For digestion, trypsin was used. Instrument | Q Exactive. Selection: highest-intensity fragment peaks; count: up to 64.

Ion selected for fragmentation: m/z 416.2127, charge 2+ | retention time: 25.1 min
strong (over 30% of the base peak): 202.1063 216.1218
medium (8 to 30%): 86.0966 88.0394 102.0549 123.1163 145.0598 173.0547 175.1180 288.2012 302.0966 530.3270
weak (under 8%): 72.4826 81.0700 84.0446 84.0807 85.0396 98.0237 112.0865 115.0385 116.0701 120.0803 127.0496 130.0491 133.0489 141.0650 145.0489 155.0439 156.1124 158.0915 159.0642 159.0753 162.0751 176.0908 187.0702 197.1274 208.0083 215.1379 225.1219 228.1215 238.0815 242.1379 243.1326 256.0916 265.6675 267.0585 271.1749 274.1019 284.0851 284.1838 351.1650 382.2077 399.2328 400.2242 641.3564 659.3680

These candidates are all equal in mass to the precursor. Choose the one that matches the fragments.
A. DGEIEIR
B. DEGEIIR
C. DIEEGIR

DGEIEIR (A).

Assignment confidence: highly likely
Assignments: 175.12 = y1; 288.20 = y2; 530.33 = y4; 265.67 = y4^2+; 659.37 = y5; 173.05 = b2; 302.10 = b3; 158.09 = y1-NH3; 271.17 = y2-NH3; 399.23 = y3-H2O; 641.36 = y5-H2O; 155.04 = b2-H2O; 284.09 = b3-H2O; 88.04 = a1; 145.06 = a2; 274.10 = a3; 84.04 = imm. E-H2O; 86.10 = imm. L/I; 102.05 = imm. E; 112.09 = imm. R-NH3